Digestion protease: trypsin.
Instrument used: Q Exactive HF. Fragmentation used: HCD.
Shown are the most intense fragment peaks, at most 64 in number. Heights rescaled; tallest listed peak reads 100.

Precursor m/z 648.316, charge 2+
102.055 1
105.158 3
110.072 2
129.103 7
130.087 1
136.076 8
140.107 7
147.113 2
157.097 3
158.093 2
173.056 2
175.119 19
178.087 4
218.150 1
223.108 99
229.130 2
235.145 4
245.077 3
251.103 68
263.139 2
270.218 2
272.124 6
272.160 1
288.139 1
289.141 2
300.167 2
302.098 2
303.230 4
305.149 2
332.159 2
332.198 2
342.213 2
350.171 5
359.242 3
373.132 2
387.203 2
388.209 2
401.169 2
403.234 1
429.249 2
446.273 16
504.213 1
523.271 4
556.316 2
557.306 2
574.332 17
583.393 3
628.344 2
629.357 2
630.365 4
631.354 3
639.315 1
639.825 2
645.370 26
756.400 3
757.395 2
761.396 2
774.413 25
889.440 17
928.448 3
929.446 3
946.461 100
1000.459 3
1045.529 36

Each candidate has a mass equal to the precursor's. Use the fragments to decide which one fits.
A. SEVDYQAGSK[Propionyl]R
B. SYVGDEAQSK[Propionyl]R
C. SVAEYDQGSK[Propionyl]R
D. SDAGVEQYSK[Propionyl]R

Select B (SYVGDEAQSK[Propionyl]R). Matched b and y ions per candidate: 4 for A, 12 for B, 4 for C and 3 for D.

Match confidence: strong
Marked peaks: y(8) = 946.461 | a(2) = 223.108 | b(2) = 251.103 | y(9) = 1045.529 | y(5) = 645.370 | y(6) = 774.413 | y(1) = 175.119 | y(7) = 889.440 | y(4) = 574.332 | y(3) = 446.273 | imm(Y) = 136.076 | internal VG-CO = 129.103 | internal VGD = 272.124 | b(3) = 350.171 | internal YV-CO = 235.145 | y(9)++ = 523.271 | y(6)-H2O = 756.400 | y(8)-H2O iso1 = 929.446 | internal VG = 157.097 | y(2) = 359.242 | internal DE = 245.077 | y(8)-H2O = 928.448 | y(4)-NH3 = 557.306 | internal GDE = 302.098 | internal VGDE = 401.169 | y(2)-NH3 = 342.213 | y(3)-NH3 = 429.249 | internal GD = 173.056 | internal YV = 263.139 | y(1)-NH3 = 158.093 | y(5)-NH3 = 628.344 | y(4)-H2O = 556.316 | b(3)-H2O = 332.159 | precursor-H2O++ = 639.315 | b(5)-H2O = 504.213 | imm(E) = 102.055 | internal SK[Propionyl] = 272.160